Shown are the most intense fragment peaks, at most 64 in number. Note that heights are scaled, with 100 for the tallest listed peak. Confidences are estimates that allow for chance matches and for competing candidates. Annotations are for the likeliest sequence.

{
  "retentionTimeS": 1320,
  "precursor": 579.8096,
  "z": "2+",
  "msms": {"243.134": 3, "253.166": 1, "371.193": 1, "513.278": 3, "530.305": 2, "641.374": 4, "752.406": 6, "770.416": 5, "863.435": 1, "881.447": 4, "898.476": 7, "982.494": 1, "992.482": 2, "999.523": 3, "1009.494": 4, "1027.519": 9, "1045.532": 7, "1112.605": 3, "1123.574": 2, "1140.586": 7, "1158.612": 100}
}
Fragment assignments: 243.134 = y(2)-18, 253.166 = b(2)-17, 371.193 = y(3)-18, 513.278 = b(4), 641.374 = b(5), 752.406 = b(6)-18, 770.416 = b(6), 881.447 = b(7)-17, 898.476 = b(7), 999.523 = a(8), 1027.519 = b(8), 1045.532 = y(8), 1158.612 = parent
Sequences that fit:
1. LRNEKEQEL (confidence 0.99)
PTMs: none
Formula: C48H83N15O18
Calculated monoisotopic mass: 1157.6041 Da
Matched intensity: 87%
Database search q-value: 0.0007
Species: Homo sapiens
Precursor neutral mass: 1157.605 Da
Order not shown by the fragments: R2-E4

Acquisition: Biological source: Homo sapiens. The sample: material: primary tumor tissue (colon); clinical group: colorectal adenocarcinoma; extract: HLA class I peptides (W6/32 immunoprecipitation). Enzyme field: none; sample not digested. Spectrometer: Orbitrap Ascend.